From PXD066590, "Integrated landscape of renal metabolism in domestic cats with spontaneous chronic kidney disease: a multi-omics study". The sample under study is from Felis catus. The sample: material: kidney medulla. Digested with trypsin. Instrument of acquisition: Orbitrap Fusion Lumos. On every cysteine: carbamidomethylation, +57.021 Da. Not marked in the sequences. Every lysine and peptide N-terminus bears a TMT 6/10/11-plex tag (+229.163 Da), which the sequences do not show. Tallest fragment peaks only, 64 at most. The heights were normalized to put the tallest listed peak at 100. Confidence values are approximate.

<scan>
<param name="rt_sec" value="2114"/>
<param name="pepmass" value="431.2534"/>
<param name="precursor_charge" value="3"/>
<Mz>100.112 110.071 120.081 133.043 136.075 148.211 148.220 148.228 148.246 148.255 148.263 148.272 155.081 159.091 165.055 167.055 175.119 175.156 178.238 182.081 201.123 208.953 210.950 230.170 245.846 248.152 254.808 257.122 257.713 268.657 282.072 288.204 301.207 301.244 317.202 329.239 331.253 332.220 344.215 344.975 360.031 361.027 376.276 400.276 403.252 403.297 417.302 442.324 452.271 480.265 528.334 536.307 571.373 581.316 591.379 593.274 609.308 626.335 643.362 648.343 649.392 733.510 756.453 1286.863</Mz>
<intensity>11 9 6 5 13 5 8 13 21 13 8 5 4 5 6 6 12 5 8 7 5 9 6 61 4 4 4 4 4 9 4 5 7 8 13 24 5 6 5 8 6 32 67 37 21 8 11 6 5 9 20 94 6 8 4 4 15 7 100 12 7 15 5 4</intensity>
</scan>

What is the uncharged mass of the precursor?
The calculation (m/z − 1.00728) × 3 returns 1290.738 Da.

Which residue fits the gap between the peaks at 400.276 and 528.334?
The observed gap, 128.058, agrees with the residue mass of glutamine (Q), 128.059.

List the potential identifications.
1) VAQDLCK [95%]

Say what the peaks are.
Imm-C(cam) (133.04); tag ion (230.17); y2++ (268.66); a1 (301.24); b1 (329.24); y1 (376.28); b2 (400.28); b3 (528.33); y2 (536.31); b4-NH3 (626.34); b4 (643.36); y3 (649.39); b5 (756.45)